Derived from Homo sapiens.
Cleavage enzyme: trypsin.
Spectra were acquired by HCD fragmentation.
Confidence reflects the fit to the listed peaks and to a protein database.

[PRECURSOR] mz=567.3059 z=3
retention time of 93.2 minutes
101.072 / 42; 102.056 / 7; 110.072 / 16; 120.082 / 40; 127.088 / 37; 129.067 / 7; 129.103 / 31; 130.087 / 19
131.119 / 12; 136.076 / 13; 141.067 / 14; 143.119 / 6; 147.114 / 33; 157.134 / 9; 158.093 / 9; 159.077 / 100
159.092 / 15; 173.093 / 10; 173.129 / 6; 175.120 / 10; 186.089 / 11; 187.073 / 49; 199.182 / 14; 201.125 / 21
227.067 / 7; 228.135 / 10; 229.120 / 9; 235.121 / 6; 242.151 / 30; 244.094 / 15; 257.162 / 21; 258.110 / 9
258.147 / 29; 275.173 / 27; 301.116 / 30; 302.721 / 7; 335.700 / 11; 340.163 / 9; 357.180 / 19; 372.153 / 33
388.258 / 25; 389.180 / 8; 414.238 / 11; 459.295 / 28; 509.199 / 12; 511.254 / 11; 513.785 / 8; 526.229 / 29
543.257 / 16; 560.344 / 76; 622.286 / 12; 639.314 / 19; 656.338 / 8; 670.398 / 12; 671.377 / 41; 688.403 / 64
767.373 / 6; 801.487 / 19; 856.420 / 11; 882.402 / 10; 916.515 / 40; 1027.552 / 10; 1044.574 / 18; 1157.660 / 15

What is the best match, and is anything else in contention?
* DANAK[+43.0058]LQDLQTALQK (prob. 95%)

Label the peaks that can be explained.
147.114 y1
275.173 y2
388.258 y3
459.295 y4
560.344 y5
688.403 y6
801.487 y7
916.515 y8
1044.574 y9
1157.660 y10
187.073 b2
301.116 b3
372.153 b4
543.257 b5
656.338 b6
129.103 y1-18
130.087 y1-17
257.162 y2-18
258.147 y2-17
670.398 y6-18
671.377 y6-17
335.700 y6-18(2+)
1027.552 y9-17
513.785 y9-18(2+)
526.229 b5-17
639.314 b6-17
767.373 b7-17
882.402 b8-17
159.077 a2
158.093 internal AN-28
173.093 internal TA
186.089 internal AN
201.125 internal DL-28
229.120 internal DL
242.151 internal LQ
244.094 internal QD
357.180 internal LQD
414.238 internal LQTA
101.072 imm. Q

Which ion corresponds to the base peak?
The peak at m/z 159.077 comes from a2, that is, the first 2 residues (DA), charge 1+, minus CO.